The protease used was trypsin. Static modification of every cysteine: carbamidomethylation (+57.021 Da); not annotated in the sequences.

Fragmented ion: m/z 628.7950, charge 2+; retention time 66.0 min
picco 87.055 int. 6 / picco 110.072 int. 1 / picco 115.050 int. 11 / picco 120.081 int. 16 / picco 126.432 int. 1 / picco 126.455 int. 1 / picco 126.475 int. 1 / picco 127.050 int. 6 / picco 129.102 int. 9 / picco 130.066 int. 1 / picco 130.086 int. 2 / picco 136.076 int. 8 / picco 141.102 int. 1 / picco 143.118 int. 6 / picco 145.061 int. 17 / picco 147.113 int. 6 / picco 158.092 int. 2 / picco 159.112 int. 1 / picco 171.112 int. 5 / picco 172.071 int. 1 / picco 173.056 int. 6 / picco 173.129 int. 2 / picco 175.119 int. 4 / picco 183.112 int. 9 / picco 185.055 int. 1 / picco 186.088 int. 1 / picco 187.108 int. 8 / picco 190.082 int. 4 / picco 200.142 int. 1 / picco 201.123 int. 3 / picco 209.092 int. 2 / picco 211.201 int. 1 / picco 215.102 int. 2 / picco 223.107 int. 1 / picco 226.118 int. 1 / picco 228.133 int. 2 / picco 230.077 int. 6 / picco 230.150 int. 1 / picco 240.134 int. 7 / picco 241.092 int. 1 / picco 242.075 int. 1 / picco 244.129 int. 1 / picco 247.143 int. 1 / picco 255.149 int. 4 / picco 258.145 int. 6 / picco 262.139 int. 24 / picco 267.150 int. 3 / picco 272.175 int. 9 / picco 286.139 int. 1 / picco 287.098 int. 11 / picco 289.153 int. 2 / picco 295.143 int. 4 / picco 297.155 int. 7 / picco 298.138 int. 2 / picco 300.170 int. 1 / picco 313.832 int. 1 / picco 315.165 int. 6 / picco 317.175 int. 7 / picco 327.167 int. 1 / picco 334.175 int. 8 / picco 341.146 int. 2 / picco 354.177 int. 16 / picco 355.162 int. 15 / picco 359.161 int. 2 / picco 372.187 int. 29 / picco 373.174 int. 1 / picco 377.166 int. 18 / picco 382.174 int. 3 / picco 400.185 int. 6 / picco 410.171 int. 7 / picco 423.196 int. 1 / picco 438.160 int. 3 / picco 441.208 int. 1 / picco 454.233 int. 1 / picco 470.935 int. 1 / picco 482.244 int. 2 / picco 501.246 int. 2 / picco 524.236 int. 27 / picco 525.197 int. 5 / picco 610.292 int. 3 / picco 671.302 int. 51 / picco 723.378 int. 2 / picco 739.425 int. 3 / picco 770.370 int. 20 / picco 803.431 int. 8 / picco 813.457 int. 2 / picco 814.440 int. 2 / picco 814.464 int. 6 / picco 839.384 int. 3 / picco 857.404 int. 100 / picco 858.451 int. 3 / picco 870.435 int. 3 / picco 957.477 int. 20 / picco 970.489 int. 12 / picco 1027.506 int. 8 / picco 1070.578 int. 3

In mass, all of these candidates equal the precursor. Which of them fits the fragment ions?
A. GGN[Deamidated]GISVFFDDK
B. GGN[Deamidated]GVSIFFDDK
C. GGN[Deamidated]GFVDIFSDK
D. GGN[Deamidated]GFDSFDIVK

Answer: A
Series b and y, matched ions: 13 for A, 10 for B, 7 for C and 6 for D.

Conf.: 0.98
Ions assigned: [(87.055, "a2"), (115.050, "b2"), (120.081, "F immonium"), (129.102, "y1-H2O"), (130.086, "y1-NH3"), (143.118, "int(GI-CO)"), (145.061, "int(GN[Deamidated]-CO)"), (147.113, "y1"), (159.112, "int(SV-CO)"), (171.112, "int(GI)"), (173.056, "int(GN[Deamidated])"), (173.129, "int(IS-CO)"), (183.112, "int(IS-H2O)"), (187.108, "int(SV)"), (201.123, "int(IS)"), (230.077, "b3"), (240.134, "int(GIS-H2O)"), (244.129, "y2-H2O"), (247.143, "int(VF)"), (258.145, "int(GIS)"), (262.139, "y2"), (267.150, "int(FF-CO)"), (286.139, "int(N[Deamidated]GI)"), (287.098, "b4"), (295.143, "int(FF)"), (334.175, "int(SVF)"), (372.187, "a5"), (373.174, "int(N[Deamidated]GIS)"), (377.166, "y3"), (382.174, "b5-H2O"), (400.185, "b5"), (410.171, "int(FFD)"), (524.236, "y4"), (525.197, "int(FFDD)"), (671.302, "y5"), (770.370, "y6"), (857.404, "y7"), (970.489, "y8"), (1027.506, "y9")]